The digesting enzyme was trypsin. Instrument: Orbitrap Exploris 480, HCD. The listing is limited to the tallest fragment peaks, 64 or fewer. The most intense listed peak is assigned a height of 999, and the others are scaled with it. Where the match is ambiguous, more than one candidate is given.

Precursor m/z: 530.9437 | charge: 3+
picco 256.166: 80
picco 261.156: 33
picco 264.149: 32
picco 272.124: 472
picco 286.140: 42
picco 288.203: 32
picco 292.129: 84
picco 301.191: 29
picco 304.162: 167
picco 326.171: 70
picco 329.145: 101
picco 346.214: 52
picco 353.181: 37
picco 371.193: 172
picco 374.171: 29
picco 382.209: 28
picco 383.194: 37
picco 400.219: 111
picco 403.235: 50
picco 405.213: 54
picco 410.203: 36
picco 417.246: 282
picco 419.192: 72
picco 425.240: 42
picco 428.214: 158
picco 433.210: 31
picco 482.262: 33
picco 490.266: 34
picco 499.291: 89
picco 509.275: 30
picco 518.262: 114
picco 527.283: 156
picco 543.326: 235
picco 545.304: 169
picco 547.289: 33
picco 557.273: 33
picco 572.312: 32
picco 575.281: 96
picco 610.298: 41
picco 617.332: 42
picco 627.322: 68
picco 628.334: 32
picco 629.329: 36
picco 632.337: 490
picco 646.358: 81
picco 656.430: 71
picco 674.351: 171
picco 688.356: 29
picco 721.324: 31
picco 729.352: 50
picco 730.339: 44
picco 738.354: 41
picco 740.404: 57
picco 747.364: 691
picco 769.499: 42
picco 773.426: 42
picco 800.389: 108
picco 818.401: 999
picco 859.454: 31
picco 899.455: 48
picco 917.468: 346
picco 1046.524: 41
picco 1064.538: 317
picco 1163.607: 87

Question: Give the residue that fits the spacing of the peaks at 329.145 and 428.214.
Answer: The separation is 99.069, consistent with valine (V) at residue mass 99.068.

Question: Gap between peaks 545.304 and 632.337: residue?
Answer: The gap equals 87.033 and corresponds to serine (S), which has a residue mass of 87.032.

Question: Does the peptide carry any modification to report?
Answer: Modifications to report: none.

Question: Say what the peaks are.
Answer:
m/z 304.162: y2
m/z 417.246: y3
m/z 545.304: y4
m/z 632.337: y5
m/z 747.364: y6
m/z 818.401: y7
m/z 917.468: y8
m/z 1064.538: y9
m/z 1163.607: y10
m/z 272.124: b3
m/z 329.145: b4
m/z 428.214: b5
m/z 527.283: b6
m/z 674.351: b7
m/z 773.426: b8
m/z 1046.524: b11
m/z 400.219: y3-17
m/z 264.149: y4-18^2+
m/z 729.352: y6-18
m/z 730.339: y6-17
m/z 800.389: y7-18
m/z 899.455: y8-18
m/z 410.203: b5-18
m/z 509.275: b6-18
m/z 499.291: a6
m/z 646.358: a7
m/z 256.166: GVV internal
m/z 286.140: VAD internal
m/z 346.214: VVF internal
m/z 353.181: QIE-18 internal
m/z 371.193: QIE internal
m/z 403.235: GVVF internal
m/z 433.210: FVAD internal

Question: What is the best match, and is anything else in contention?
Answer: GVDGVVFVADSQIER
How sure: almost certain, 99%
Another precursor seems to contribute: QRVDQLLQYWGGK/3 at m/z 530.95, with y3 261.156, y5 610.298, b5 627.322, y6 738.354, b6 740.404